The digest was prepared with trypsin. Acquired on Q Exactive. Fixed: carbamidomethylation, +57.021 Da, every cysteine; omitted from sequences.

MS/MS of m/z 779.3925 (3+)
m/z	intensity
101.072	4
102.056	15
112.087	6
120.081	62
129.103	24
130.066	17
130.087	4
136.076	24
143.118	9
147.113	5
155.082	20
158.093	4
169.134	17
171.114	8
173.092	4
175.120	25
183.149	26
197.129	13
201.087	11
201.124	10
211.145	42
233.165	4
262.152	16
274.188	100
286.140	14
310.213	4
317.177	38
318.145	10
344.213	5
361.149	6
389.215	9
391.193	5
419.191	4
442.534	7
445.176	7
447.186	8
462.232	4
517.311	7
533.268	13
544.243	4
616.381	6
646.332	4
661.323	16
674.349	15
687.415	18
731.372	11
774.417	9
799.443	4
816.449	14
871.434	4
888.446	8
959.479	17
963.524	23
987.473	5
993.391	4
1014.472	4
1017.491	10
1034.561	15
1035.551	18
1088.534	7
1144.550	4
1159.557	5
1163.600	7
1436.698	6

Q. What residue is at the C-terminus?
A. Arginine, i.e. R.

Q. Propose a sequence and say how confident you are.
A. IPVPGYEGSSWEAFEAVKDVR, 0.99

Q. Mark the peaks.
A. 102.056 [imm E] | 112.087 [imm R-NH3] | 120.081 [imm F] | 136.076 [imm Y] | 143.118 [int AV-CO] | 155.082 [int PG] | 158.093 [y1-NH3] | 169.134 [int PV-CO] | 171.114 [int AV] | 173.092 [int EA-CO] | 175.120 [y1] | 183.149 [a2] | 197.129 [int PV] | 201.087 [int EA] | 211.145 [b2] | 274.188 [y2] | 310.213 [b3] | 318.145 [int PGY] | 344.213 [y6^2+] | 361.149 [int SSW] | 389.215 [y3] | 419.191 [int AFEA] | 447.186 [int PGYE] | 517.311 [y4] | 616.381 [y5] | 687.415 [y6] | 799.443 [y7-NH3] | 816.449 [y7] | 959.479 [a10] | 963.524 [y8] | 987.473 [b10] | 1034.561 [y9] | 1163.600 [y10] | 1436.698 [y12]

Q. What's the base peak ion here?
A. The ion y2 accounts for m/z 274.188: the last 2 residues (VR), charge 1+.

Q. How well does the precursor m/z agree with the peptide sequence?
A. Calculation gives m/z 779.3901, hence an error of +3.1 ppm.

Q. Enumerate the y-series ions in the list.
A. y1, y2, y3, y4, y5, y6, y7, y8, y9, y10 and y12.

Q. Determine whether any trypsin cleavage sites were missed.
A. 1, on the C-terminal side of K18.